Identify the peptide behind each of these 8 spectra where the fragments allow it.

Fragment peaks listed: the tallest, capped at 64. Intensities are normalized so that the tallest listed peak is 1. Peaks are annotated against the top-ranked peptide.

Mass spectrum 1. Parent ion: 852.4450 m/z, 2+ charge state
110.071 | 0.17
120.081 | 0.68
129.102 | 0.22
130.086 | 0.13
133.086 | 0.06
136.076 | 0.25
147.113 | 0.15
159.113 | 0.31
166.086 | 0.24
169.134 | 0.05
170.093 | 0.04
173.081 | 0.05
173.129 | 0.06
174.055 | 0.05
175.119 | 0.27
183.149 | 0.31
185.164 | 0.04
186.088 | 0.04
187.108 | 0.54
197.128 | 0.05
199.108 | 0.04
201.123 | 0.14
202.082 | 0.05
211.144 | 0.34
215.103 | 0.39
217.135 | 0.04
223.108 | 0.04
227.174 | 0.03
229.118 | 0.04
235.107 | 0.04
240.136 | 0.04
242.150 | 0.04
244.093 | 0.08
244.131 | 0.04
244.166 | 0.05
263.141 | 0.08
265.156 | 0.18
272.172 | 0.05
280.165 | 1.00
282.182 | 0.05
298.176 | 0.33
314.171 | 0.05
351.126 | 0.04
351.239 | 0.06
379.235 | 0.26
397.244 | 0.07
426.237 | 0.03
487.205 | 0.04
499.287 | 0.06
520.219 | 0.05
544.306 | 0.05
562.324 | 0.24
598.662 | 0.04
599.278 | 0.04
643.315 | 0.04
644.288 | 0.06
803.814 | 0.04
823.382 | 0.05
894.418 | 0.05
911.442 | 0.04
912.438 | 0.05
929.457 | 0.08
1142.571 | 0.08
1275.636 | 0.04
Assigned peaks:
166.086  y1+
265.156  y2+
562.324  y5+
215.103  b2+
314.171  b3+
644.288  b6+
929.457  b9+
1142.571  b11+
544.306  y5-H2O+
911.442  b9-H2O+
912.438  b9-NH3+
187.108  a2+
280.165  internal PLS-H2O
298.176  internal PLS
397.244  internal VPLS
120.081  imm. F
Possible sequences:
1. DVVSNETLANVPLSVF (90%)
Elemental formula: C76H122N18O26
Calculated monoisotopic mass: 1702.8778 Da
Error: -1.4 ppm
Bond coverage: 7 of 15
Order not shown by the fragments: D1-V2, S4-E6, T7-A9, N10-V11, P12-S14

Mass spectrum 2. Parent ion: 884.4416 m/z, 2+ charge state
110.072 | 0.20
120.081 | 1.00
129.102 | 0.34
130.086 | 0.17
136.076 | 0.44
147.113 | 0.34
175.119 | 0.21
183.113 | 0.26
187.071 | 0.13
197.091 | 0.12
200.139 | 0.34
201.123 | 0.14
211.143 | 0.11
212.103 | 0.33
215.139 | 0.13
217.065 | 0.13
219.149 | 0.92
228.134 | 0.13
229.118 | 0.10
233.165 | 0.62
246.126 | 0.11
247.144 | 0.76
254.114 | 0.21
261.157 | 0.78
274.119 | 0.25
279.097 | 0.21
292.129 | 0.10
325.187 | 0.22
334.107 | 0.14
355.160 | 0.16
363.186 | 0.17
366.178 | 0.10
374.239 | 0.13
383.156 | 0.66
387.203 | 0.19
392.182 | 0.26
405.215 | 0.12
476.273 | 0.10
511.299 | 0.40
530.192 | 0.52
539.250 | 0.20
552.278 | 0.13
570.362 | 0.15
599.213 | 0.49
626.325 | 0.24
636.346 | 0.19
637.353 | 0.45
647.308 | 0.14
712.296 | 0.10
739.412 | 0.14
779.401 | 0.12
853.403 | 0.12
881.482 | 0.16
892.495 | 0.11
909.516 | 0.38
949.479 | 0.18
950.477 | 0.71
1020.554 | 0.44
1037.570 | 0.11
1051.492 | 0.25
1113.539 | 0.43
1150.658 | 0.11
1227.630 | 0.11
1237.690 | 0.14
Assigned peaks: none made
Possible sequences: no confident match

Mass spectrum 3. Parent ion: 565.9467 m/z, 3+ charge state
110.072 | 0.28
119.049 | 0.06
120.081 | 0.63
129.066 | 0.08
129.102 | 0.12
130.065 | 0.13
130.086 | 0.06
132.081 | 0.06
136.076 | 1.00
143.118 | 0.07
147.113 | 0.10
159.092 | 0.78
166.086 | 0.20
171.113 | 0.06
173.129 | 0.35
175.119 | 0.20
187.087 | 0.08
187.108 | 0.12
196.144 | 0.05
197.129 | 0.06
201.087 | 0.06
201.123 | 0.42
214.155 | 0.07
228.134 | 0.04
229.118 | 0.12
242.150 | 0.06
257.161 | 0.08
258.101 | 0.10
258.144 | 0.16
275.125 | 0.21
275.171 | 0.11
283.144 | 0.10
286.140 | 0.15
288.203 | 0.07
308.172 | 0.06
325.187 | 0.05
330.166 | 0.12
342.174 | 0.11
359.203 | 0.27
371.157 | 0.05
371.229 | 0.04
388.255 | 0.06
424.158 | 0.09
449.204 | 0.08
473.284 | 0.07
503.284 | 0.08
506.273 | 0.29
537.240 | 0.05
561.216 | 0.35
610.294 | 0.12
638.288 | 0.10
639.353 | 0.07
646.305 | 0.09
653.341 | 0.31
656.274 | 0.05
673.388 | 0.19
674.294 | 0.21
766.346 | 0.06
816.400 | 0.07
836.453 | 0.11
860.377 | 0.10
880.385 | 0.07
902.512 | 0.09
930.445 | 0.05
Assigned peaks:
147.113  y1+
275.171  y2+
388.255  y3+
503.284  y4+
673.388  y6+
836.453  y7+
275.125  b2+
561.216  b5+
674.294  b6+
860.377  b7+
129.102  y1-H2O+
130.086  y1-NH3+
257.161  y2-H2O+
258.144  y2-NH3+
371.229  y3-NH3+
371.157  b3-H2O+
646.305  a6+
143.118  internal GI-CO
171.113  internal GI
201.123  internal DI-CO
214.155  internal IQ-CO
229.118  internal DI
242.150  internal IQ
286.140  internal GDI
424.158  internal HNGD
449.204  internal YGID
110.072  imm. H
136.076  imm. Y
159.092  imm. W
Possible sequences:
1. HHNGDIWYGIDIQK (98%)
Elemental formula: C77H110N22O22
Calculated monoisotopic mass: 1694.8165 Da
Error: +1.0 ppm
Bond coverage: 9 of 13
Order not shown by the fragments: N3-D5, G9-I10

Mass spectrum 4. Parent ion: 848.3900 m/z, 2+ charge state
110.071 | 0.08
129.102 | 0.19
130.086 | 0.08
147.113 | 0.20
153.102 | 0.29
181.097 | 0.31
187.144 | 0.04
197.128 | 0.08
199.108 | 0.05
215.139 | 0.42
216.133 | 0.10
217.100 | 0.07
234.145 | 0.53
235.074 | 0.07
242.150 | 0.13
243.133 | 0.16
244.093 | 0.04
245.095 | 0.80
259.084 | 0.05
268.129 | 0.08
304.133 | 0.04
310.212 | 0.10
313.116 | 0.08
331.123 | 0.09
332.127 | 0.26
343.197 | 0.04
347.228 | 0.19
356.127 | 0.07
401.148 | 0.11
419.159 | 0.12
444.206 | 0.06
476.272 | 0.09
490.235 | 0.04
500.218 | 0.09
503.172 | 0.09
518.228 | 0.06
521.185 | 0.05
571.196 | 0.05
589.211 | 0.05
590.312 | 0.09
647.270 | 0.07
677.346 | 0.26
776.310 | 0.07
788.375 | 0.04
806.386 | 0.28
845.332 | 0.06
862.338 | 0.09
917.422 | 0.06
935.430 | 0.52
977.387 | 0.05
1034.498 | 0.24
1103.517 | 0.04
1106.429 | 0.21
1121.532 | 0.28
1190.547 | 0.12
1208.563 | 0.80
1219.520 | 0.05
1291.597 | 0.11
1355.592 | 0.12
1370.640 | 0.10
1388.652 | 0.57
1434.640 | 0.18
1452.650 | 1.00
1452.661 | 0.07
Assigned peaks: none made
Possible sequences: none found

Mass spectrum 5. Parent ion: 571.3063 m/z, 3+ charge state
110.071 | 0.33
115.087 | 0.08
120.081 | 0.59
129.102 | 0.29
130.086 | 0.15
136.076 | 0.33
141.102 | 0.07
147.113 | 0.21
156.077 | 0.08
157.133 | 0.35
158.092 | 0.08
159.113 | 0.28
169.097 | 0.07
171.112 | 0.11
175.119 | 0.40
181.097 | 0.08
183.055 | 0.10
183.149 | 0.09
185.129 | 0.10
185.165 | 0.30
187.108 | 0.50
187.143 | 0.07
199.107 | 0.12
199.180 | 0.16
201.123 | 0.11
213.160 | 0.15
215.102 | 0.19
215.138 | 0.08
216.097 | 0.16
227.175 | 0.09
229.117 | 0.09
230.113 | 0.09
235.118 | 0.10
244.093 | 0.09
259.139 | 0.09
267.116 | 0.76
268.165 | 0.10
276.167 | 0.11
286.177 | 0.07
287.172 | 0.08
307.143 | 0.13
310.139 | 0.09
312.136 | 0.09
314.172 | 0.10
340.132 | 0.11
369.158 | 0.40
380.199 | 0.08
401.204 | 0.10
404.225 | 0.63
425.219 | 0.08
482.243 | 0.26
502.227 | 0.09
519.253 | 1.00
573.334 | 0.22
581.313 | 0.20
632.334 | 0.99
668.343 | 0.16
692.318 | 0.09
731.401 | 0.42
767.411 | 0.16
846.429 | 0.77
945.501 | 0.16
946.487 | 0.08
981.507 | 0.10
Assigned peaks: none made
Possible sequences: unknown

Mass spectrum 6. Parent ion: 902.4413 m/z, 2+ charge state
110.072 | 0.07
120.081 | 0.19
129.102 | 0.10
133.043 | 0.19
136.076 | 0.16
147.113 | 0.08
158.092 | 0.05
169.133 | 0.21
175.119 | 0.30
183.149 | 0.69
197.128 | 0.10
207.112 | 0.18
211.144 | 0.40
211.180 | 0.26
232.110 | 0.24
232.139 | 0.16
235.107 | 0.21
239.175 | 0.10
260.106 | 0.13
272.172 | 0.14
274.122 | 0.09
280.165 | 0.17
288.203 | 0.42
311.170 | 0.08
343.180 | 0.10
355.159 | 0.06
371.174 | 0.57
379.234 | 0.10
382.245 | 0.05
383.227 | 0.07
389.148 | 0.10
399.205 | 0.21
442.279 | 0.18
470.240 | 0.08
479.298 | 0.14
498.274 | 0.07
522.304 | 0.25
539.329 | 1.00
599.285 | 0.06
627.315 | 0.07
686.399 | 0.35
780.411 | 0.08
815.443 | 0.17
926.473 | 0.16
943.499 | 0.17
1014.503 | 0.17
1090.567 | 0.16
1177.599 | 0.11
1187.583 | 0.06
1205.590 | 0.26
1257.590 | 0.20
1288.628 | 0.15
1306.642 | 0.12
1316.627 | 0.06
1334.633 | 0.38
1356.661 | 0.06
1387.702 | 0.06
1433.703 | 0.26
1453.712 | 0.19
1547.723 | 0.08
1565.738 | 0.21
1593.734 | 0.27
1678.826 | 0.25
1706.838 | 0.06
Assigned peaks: none made
Possible sequences: no peptide assigned

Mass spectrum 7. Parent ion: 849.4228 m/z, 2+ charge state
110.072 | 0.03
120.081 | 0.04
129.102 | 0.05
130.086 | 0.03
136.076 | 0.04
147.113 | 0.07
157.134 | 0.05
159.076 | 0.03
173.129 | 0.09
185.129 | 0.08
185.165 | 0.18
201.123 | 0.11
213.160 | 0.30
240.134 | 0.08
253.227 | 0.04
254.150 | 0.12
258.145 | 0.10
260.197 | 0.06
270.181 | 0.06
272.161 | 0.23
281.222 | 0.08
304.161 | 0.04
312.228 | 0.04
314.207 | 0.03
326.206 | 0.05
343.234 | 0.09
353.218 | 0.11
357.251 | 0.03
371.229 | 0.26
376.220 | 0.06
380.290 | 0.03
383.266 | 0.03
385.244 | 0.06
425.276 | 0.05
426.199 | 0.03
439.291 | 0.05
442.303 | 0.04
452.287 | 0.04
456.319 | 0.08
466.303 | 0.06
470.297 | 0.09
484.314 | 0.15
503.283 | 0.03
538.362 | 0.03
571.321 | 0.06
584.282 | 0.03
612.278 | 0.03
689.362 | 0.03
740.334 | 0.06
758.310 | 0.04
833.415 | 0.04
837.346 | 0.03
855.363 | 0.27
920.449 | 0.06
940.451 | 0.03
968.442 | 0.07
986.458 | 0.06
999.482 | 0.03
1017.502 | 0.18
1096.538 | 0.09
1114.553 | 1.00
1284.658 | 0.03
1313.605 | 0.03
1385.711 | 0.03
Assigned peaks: none made
Possible sequences: no confident match

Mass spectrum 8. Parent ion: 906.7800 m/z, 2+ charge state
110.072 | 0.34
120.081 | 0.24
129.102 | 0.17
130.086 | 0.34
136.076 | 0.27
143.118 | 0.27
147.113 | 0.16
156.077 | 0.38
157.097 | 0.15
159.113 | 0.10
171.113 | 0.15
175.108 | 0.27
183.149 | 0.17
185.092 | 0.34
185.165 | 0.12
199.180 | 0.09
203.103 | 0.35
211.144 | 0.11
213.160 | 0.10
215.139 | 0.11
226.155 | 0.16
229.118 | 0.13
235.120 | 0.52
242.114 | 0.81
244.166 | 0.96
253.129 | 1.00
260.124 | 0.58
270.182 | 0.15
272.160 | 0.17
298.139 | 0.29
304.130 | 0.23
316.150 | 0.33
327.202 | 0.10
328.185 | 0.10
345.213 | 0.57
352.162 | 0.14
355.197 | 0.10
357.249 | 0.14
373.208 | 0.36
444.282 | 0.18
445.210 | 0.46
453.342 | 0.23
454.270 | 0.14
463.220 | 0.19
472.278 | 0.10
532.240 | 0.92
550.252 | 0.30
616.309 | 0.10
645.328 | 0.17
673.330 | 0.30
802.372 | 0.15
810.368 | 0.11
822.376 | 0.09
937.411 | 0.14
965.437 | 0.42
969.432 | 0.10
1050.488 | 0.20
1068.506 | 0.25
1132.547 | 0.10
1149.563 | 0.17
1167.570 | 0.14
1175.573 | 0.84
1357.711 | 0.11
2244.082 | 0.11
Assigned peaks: none made
Possible sequences: none found

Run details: Species in the dataset: Spodoptera frugiperda and Trichoplusia ni. Protease used: trypsin. Fragment peaks have been charge-reduced to 1+ wherever their charge could be determined.